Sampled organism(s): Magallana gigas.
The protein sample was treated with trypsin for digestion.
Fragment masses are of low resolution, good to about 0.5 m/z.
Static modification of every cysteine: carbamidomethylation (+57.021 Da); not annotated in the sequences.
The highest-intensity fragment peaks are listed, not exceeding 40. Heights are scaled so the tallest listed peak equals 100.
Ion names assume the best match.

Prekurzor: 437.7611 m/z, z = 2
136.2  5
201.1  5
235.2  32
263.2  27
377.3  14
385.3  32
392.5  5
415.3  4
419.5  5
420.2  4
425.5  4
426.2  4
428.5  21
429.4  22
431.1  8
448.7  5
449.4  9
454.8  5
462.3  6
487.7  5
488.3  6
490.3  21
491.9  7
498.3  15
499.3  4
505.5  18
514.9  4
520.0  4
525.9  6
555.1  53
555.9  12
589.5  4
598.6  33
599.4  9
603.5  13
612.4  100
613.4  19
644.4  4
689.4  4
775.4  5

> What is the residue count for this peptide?
Residue count: 7.

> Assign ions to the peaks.
136.2 -> immonium Y | 235.2 -> a2+ | 263.2 -> b2+ | 377.3 -> b3+ | 385.3 -> y3+ | 428.5 -> prec-H2O++ | 462.3 -> a4+ | 490.3 -> b4+ | 498.3 -> y4+ | 499.3 -> y4+ M+1 | 612.4 -> y5+ | 613.4 -> y5+ M+1 | 775.4 -> y6+

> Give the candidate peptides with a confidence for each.
VYNLPIR
Reliability: confident
Could also be: none

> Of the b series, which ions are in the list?
b2, b3 and b4.

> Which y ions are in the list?
y3, y4, y5 and y6.

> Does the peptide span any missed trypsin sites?
Zero.